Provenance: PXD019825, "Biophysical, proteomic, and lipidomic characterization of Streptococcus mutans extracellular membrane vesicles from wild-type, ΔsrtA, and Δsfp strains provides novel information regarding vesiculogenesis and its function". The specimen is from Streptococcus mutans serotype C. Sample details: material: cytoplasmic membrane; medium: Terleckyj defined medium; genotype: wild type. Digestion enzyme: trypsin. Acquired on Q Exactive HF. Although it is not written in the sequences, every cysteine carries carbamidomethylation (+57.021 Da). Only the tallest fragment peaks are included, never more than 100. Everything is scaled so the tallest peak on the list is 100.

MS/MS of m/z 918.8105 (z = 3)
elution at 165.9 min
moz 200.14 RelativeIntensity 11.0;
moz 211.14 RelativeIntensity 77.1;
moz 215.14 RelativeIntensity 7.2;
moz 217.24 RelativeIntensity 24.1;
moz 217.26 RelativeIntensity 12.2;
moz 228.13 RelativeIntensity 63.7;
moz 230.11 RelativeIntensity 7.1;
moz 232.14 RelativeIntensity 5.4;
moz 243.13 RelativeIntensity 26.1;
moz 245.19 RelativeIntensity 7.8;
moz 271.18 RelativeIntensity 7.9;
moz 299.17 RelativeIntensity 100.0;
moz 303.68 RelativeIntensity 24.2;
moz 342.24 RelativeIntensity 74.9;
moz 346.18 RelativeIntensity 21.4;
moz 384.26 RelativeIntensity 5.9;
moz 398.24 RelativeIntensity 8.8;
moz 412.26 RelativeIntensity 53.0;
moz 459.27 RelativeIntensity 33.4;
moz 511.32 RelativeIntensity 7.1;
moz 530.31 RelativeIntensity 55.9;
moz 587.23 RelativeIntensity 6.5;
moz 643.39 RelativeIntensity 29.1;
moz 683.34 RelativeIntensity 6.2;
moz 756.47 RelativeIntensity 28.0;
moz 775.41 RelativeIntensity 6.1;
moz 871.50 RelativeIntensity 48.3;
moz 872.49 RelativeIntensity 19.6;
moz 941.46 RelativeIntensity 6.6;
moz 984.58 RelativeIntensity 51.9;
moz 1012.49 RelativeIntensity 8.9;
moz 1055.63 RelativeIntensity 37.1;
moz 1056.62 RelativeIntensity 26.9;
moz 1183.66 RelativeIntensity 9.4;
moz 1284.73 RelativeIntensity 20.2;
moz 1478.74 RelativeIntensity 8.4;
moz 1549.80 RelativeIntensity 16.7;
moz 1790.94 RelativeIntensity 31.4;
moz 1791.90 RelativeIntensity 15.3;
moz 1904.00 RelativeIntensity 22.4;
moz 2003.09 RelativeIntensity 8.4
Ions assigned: 232.14 (y2), 346.18 (y3), 459.27 (y4), 530.31 (y5), 643.39 (y6), 756.47 (y7), 871.50 (y8), 984.58 (y9), 1055.63 (y10), 1284.73 (y12), 243.13 (b2), 941.46 (b9), 1012.49 (b10), 215.14 (a2), 299.17 (int ALN), 412.26 (int LALN)
Proposed peptide: IEVNDELGAAEESLTQALDLLALNGR
Confidence: very high, 99%
Could also be: n/a
Modifications: none
Elemental formula: C117H196N32O44
Matched intensity: 51%
Bonds covered: 13 of 25
From protein: Ribosomal RNA small subunit methyltransferase H (rsmH, Q8DVM7)
Location: 216-241
Taxon: Streptococcus mutans